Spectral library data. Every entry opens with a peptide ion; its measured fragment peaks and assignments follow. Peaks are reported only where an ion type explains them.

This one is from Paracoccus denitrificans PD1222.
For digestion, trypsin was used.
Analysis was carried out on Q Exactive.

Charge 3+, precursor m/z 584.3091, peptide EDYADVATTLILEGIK
  [130.087,121] <y1-NH3>
  [136.076,999] <Y immonium>
  [143.118,416] <internal VA-CO>
  [147.113,215] <y1>
  [171.113,154] <internal VA>
  [187.108,211] <internal DV-CO>
  [187.145,179] <internal TL-CO>
  [199.181,114] <internal LI-CO>
  [215.103,159] <internal DV>
  [215.139,103] <internal TL>
  [227.066,165] <b2-H2O>
  [227.176,120] <internal LI>
  [245.078,149] <b2>
  [286.140,143] <internal ADV>
  [300.156,165] <internal LEG>
  [317.219,312] <y3>
  [350.134,213] <internal DYA>
  [390.130,288] <b3-H2O>
  [413.239,94] <internal ILEG>
  [446.262,236] <y4>
  [461.167,168] <b4-H2O>
  [559.346,496] <y5>
  [576.195,142] <b5-H2O>
  [594.205,138] <b5>
  [672.430,736] <y6>
  [675.266,98] <b6-H2O>
  [693.275,137] <b6>
  [785.513,358] <y7>
  [886.565,235] <y8>
  [987.614,165] <y9>
  [1040.637,104] <y10-H2O>
How sure: 99%